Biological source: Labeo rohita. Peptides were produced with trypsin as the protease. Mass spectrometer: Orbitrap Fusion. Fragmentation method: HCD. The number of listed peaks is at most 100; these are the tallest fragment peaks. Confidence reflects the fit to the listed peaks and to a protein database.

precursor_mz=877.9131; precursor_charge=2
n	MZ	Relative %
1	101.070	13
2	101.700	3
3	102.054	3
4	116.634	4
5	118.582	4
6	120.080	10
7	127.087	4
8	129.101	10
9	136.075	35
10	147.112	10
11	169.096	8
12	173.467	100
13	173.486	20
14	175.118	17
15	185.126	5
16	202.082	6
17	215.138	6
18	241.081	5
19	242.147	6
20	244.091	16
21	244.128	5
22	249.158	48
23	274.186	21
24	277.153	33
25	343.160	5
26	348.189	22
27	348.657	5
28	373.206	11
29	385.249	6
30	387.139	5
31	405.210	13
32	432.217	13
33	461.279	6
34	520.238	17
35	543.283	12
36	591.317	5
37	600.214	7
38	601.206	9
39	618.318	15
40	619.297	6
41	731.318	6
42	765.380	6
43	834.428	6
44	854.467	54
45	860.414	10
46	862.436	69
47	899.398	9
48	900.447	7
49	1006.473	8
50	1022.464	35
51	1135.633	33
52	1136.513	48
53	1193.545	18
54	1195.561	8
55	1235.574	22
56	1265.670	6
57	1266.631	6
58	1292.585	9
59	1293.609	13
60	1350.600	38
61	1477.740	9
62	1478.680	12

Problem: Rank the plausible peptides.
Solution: YLQDVNC(+57.02)PFSVQER, probability 0.99

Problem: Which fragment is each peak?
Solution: 862.436 is y7, 1136.513 is y9, 249.158 is a2, 1350.600 is y11, 1022.464 is y8, 136.075 is imm. Y, 277.153 is b2, 1235.574 is y10, 520.238 is b4, 175.118 is y1, 244.091 is int QD, 618.318 is y5, 432.217 is y3, 405.210 is b3, 101.070 is imm. Q, 120.080 is imm. F, 242.147 is int LQ, 765.380 is y6, 731.318 is y12-NH3++, 343.160 is int QDV, 102.054 is imm. E

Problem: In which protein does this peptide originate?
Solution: RNA transcription, translation and transport factor protein (ROHU_011375, A0A498LP40), residues 63 to 76; number of other genes with the same peptide: 1.

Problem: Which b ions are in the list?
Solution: b2, b3 and b4.